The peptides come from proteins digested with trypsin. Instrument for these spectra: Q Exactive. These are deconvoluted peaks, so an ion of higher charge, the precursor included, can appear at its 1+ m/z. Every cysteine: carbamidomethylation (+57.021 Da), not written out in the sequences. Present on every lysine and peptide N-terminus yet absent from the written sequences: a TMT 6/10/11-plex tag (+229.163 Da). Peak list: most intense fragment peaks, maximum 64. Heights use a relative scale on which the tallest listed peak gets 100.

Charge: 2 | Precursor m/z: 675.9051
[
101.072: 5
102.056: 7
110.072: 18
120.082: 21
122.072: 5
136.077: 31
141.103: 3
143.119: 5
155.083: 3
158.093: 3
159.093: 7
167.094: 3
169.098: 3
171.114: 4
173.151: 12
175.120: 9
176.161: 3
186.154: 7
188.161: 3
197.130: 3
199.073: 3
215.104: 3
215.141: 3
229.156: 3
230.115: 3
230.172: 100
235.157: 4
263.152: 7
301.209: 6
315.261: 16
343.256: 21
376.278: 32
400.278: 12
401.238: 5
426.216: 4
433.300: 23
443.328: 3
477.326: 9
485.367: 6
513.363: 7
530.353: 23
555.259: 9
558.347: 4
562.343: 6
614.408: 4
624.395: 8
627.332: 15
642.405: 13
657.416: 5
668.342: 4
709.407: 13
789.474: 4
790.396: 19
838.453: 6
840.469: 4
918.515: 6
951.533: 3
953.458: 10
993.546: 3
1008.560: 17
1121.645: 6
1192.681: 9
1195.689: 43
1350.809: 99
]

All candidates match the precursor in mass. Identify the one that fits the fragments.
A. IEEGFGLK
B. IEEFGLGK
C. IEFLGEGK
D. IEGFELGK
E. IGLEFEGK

Candidate E, IGLEFEGK.

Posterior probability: 99%
Interpreted peaks: {"102.056": "imm E", "120.082": "imm F", "230.172": "whole tag", "315.261": "a1", "343.256": "b1", "376.278": "y1", "400.278": "b2", "433.300": "y2", "485.367": "a3", "513.363": "b3", "562.343": "y3", "614.408": "a4", "624.395": "b4-18", "642.405": "b4", "709.407": "y4", "789.474": "b5", "838.453": "y5", "918.515": "b6", "951.533": "y6", "1008.560": "y7", "1350.809": "precursor"}